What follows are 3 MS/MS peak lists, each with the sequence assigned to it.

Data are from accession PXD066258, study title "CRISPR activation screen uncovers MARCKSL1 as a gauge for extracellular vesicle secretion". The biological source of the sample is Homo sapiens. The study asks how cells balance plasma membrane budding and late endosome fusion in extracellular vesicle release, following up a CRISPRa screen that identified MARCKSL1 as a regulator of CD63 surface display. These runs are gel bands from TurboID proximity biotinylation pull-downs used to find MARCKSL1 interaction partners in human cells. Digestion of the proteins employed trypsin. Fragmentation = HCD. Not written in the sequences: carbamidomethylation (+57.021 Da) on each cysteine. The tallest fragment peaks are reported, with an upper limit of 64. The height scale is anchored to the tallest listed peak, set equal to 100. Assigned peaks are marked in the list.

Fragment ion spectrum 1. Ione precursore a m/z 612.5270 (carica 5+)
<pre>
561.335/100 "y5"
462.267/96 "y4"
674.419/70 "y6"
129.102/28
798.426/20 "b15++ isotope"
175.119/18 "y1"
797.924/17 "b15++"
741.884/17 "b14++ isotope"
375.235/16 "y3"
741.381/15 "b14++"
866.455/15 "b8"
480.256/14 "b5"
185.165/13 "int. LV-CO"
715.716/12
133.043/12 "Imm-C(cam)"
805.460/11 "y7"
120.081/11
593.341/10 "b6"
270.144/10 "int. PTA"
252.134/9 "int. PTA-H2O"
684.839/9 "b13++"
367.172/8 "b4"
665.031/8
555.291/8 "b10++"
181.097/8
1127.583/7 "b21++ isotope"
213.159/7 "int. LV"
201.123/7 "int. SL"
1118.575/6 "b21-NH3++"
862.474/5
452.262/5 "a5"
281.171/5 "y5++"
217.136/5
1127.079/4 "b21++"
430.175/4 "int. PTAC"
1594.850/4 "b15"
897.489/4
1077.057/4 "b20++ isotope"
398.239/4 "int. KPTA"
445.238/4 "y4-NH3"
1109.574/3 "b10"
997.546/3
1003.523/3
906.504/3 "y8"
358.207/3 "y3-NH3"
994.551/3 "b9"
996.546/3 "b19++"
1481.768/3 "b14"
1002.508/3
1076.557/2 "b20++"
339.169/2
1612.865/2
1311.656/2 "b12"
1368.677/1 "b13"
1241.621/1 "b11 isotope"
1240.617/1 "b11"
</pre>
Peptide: AGTHILCIKDMAGLLKPTACTMLVSSLR picked at isotope +1
How sure: confident, 99%
Next best: none found
Modifications: only the fixed ones
Theoretical neutral mass: 3056.6007 Da
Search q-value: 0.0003
Neutral mass: 3057.599 Da (M+1 peak)

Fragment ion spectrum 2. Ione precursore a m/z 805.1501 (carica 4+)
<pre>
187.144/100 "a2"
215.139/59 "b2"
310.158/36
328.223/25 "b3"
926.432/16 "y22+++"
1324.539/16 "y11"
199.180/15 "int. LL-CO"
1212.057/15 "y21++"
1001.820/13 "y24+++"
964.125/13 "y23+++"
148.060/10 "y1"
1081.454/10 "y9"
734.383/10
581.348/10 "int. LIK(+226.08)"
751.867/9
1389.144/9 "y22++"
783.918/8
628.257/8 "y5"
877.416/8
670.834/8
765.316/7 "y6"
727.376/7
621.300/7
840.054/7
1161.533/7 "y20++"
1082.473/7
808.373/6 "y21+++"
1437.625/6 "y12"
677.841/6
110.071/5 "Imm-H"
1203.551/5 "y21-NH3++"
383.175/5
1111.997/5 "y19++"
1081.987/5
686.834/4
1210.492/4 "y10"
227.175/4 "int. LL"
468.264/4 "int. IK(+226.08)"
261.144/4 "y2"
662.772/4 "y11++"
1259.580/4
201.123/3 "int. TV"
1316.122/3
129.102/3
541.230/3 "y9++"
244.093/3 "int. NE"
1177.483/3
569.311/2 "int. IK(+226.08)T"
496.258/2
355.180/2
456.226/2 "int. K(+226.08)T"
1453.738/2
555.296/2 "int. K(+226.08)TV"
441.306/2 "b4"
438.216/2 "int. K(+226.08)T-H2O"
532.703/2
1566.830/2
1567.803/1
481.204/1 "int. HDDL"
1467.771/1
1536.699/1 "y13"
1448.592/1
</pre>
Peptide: TLLIK(+226.08)TVETRDGQVINETSQHHDDLE
How sure: fairly confident, 90%
Next best: none found
Modifications: biotinylation on K5
Theoretical neutral mass: 3216.5721 Da
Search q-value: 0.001
Neutral mass: 3216.571 Da

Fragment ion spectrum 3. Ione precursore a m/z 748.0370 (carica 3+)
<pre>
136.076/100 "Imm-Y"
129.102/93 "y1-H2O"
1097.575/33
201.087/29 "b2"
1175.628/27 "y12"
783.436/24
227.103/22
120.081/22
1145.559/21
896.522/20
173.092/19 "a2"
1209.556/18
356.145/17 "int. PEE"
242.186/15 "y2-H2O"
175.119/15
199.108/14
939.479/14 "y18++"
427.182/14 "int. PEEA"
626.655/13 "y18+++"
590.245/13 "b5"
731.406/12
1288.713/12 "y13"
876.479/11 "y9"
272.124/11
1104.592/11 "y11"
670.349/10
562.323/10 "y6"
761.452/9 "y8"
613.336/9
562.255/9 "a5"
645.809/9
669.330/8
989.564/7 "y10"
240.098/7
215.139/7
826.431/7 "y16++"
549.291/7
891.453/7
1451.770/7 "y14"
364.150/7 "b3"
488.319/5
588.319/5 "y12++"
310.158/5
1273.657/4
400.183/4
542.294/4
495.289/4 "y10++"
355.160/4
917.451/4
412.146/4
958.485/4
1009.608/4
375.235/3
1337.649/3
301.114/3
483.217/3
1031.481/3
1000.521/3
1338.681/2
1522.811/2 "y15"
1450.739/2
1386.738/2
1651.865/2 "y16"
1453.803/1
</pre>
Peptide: EAYPEEAYIADLDAKSGASLK picked at isotope +1
How sure: confident, 99%
Next best: none found
Modifications: none
Theoretical neutral mass: 2240.0849 Da
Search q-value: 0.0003
Neutral mass: 2241.089 Da (M+1 peak)